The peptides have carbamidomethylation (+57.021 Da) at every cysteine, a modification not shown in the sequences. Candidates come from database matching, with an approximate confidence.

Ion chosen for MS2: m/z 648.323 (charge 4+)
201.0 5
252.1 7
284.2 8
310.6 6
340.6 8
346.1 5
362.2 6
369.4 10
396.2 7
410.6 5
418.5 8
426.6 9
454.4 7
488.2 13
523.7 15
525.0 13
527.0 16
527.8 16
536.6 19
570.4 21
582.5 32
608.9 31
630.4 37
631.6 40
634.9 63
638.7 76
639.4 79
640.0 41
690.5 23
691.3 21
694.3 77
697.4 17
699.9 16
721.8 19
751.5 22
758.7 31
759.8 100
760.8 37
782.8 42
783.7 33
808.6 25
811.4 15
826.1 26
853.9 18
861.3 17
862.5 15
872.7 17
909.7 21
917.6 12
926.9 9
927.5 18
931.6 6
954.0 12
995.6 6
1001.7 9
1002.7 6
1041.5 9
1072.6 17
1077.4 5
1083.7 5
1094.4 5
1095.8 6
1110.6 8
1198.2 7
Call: DR[Label:13C(6)15N(4)]EQVVSTFMGNGLAIPHGTDEAK[Label:13C(6)15N(2)] [90%]
Calculated mass: 2589.2612 Da
Cleavages seen: 7 of 23
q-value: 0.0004
Source protein: Mannitol-specific phosphotransferase enzyme IIA component (mtlF, P0A0D7)
Taxon: Staphylococcus aureus
Precursor neutral mass: 2589.263 Da
Residues whose order the peaks leave open: R2-V6, S7-F9, G11-N12, G13-L14, I16-K24
Peak annotations: 369.4 = b(6)(2+); 488.2 = y(9)(2+); 523.7 = y(10)(2+); 608.9 = y(12)(2+); 694.3 = y(14)(2+); 759.8 = y(15)(2+); 808.6 = b(15)(2+); 826.1 = y(23)(3+); 927.5 = y(18)(2+); 1001.7 = b(19)-H2O(2+); 1072.6 = b(9)

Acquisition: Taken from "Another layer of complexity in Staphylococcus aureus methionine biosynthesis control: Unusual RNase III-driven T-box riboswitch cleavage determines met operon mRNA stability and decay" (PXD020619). Sample species: Staphylococcus aureus subsp. aureus str. Newman. Recorded for this sample: strain: Newman; material: cells; medium: chemically defined medium without methionine; treatment: methionine addition after methionine deprivation; dose: 10 mM methionine. Protease for the digest: trypsin. The fragment scans are low resolution (about ±0.5 m/z).